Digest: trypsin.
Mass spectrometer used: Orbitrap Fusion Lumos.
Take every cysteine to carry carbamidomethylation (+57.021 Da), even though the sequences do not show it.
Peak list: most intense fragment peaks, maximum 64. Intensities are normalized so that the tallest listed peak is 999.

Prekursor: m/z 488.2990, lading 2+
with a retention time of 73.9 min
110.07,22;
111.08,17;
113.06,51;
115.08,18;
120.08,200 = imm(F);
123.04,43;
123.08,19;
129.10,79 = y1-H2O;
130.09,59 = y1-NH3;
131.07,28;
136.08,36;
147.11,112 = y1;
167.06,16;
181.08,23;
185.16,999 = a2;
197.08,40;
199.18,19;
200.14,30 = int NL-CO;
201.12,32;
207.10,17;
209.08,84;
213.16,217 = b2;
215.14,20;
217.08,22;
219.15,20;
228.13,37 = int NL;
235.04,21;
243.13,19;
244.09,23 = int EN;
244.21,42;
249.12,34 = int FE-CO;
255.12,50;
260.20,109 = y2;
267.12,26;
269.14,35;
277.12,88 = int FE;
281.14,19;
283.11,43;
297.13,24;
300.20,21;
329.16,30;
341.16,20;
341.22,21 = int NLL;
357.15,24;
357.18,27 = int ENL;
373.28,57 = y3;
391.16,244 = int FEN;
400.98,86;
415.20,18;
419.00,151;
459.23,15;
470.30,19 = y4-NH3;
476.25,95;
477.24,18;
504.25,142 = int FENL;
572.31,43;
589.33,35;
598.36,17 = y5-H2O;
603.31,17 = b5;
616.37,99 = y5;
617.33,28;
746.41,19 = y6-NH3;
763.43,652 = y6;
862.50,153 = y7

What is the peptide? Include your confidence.
LVFENLLK
Certainty: very strong

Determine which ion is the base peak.
At m/z 185.16: a2, corresponding to the first 2 residues (LV), charge 1+, minus CO.

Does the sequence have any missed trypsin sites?
None were missed.

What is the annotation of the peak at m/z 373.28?
m/z 373.28: y3, the last 3 residues (LLK), charge 1+.